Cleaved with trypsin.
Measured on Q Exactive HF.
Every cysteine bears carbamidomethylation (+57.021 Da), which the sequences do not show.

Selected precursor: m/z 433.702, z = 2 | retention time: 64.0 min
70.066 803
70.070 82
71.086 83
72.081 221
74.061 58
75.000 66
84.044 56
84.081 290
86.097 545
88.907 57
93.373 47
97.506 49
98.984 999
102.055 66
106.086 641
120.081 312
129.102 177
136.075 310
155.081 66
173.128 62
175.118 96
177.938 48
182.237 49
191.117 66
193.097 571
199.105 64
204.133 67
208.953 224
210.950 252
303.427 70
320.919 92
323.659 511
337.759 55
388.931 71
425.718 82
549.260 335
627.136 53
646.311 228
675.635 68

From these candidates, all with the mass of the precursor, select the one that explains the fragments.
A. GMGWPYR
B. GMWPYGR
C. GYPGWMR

C, that is, GYPGWMR. The counts of b and y ions that match are 1 for A, 1 for B and 4 for C.

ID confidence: 95%
Peak identities:
- y1, 175.12
- y4, 549.26
- y5, 646.31
- y5++, 323.66
- a2, 193.10
- Imm-P, 70.07
- Imm-Y, 136.08